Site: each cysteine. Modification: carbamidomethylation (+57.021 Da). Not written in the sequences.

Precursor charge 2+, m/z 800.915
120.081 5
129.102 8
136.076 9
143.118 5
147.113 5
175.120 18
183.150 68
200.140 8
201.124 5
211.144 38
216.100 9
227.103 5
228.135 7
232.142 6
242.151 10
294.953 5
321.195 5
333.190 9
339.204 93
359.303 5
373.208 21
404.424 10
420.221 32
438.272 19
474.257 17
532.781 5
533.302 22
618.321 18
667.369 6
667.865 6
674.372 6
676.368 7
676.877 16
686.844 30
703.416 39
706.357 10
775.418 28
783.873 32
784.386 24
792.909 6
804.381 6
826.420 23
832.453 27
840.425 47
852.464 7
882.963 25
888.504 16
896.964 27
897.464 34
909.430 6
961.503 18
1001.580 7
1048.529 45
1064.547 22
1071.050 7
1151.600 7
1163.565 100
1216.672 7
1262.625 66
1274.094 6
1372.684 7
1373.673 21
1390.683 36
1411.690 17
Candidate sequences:
1) PIQVDSEEGLLSTGR: very strong
PTMs: none | Chemical formula: C67H113N19O26 | Theoretical neutral mass: 1599.8104 Da | Protein's organism: Homo sapiens
Identified fragments: 1163.565 (y11+); 339.204 (b3+); 183.150 (a2+); 1262.625 (y12+); 1048.529 (y10+); 703.416 (y7+); 211.144 (b2+); 1390.683 (y13+); 420.221 (y4+); 686.844 (y13-H2O++); 832.453 (y8+); 533.302 (y5+); 438.272 (b4+); 175.120 (y1+); 961.503 (y9+); 242.151 (int. IQ); 333.190 (y3+); 200.140 (int. QV-CO); 1372.684 (y13-H2O+); 228.135 (int. QV); 232.142 (y2+); 201.124 (int. LS); 321.195 (b3-H2O+)

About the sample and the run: The specimen is from Homo sapiens. Peptides were fragmented with HCD.